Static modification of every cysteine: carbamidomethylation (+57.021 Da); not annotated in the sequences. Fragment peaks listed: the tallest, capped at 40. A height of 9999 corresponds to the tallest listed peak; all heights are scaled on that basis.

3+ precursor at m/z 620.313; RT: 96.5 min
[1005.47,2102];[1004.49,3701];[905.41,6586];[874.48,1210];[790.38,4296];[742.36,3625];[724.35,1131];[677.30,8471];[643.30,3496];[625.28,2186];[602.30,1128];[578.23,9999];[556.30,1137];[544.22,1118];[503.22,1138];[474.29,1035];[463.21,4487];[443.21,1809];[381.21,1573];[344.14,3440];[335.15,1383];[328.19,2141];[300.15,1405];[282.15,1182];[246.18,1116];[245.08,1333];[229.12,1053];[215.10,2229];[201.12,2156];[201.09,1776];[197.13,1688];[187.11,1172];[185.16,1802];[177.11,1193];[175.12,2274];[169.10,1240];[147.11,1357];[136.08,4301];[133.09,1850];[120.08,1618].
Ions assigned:
| m/z | ion |
|---|---|
| 175.12 | y1 +R |
| 335.15 | y2 +C |
| 463.21 | y3 +Q |
| 578.23 | y4 +D |
| 677.30 | y5 +V |
| 790.38 | y6 +L |
| 905.41 | y7 +D |
| 1004.49 | y8 +V |
| 201.09 | b2 +EA |
| 300.15 | b3 +V |
| 643.30 | b6 +VDE |
| 742.36 | b7 +V |
| 282.15 | b3-H2O |
| 381.21 | b4-H2O |
| 625.28 | b6-H2O |
| 724.35 | b7-H2O |
| 187.11 | int. VD-CO |
| 201.12 | int. EV-CO |
| 215.10 | int. VD |
| 229.12 | int. EV |
| 245.08 | int. DE |
| 328.19 | int. IVD |
| 344.14 | int. VDE |
| 443.21 | int. VVDE |
Top candidate: EAVVDEVIVDLVDQCR
Confidence: secure
PTMs: only the fixed ones
Monoisotopic mass: 1857.9142 Da
Share of listed intensity explained: 74%
Bond coverage: 12 of 15
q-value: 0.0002
Protein match: VHS domain-containing protein (AXG93_1276s1050, A0A176WGY4)
Protein positions: 219-234
Order taken from the database: E1-A2, V4-E6

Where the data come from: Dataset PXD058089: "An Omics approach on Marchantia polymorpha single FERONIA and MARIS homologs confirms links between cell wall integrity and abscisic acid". The sample is from Marchantia polymorpha. Digest: trypsin. For these measurements the instrument was Q Exactive Plus and fragmentation was done by HCD.